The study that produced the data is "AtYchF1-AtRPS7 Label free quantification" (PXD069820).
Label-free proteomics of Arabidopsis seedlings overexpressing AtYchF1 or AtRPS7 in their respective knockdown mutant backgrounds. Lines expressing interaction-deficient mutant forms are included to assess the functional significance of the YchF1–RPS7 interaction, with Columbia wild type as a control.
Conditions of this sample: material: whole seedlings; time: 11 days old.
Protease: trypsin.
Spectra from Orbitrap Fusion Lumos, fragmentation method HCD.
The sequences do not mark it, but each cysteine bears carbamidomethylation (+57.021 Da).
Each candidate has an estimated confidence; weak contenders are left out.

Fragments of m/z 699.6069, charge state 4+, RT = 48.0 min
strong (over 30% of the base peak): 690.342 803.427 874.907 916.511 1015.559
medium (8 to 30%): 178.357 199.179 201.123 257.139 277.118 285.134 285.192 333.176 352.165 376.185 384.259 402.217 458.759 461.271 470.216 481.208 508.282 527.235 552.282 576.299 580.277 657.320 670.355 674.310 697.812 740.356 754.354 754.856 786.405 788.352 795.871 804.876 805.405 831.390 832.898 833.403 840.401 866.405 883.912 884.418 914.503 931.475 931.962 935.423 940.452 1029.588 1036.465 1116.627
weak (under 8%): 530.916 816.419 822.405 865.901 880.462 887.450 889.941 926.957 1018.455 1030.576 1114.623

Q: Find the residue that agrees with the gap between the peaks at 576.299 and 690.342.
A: The distance between the peaks is 114.043, which fits the residue mass of asparagine (N), 114.043.

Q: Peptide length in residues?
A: The peptide has 25 residues.

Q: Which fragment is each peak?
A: 201.123 is int SL, 257.139 is a2, 285.134 is b2, 333.176 is y3, 402.217 is y7 2+, 458.759 is y8 2+, 461.271 is y4, 470.216 is b4, 527.235 is b5, 576.299 is y5, 674.310 is b6, 690.342 is y6, 697.812 is b12 2+, 754.354 is b13 2+, 754.856 is b13 2+ isotope, 786.405 is y7-NH3, 788.352 is b7, 795.871 is b14-H2O 2+, 803.427 is y7, 804.876 is b14 2+, 831.390 is b15-H2O 2+, 840.401 is b15 2+, 874.907 is b16-H2O 2+, 883.912 is b16 2+, 884.418 is b16 2+ isotope, 916.511 is y8, 935.423 is b8, 940.452 is b17 2+, 1018.455 is b9-H2O, 1029.588 is y9, 1036.465 is b9, 1116.627 is y10

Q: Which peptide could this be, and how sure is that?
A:
1) HFNAGFNFTKDDLTASLILNDKGEK (prob. 0.99)